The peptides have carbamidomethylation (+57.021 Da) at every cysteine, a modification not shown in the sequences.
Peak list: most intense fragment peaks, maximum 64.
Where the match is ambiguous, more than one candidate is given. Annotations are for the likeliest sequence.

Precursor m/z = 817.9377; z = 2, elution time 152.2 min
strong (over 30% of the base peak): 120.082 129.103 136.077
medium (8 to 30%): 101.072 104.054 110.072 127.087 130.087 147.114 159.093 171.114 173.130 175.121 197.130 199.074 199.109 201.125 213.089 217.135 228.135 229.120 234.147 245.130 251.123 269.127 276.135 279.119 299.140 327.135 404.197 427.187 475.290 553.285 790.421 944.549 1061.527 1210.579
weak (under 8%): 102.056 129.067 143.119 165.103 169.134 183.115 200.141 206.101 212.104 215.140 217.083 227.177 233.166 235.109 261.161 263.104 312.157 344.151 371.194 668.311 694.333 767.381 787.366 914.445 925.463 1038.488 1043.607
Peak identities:
mz,ion
147.11,y1
234.15,y2
475.29,y4
944.55,y9
1043.61,y10
217.08,b2
1061.53,b10
129.10,y1-H2O
130.09,y1-NH3
199.07,b2-H2O
312.16,b3-H2O
427.19,b4-H2O
102.06,a1
228.14,internal VGA
371.19,internal GAEL
101.07,immonium Q
120.08,immonium F
Candidate: ESLDFVGAELVQLSK (high)
Mods: none
Elemental formula: C73H119N17O25
Precursor error: +2.8 ppm
From protein: Acyl-coenzyme A oxidase (POX1-3, Q5AJD9)
Protein's organism: Candida albicans
Order not fixed by the main ion series: E1-S2, L3-F5, G7-L10, Q12-L13

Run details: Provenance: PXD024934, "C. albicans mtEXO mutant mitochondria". Sample origin: Candida albicans. Recorded for this sample: material: isolated mitochondria; extract: FASP trypsin digest. Proteolysis was carried out with trypsin. Acquisition: HCD on LTQ Orbitrap Elite.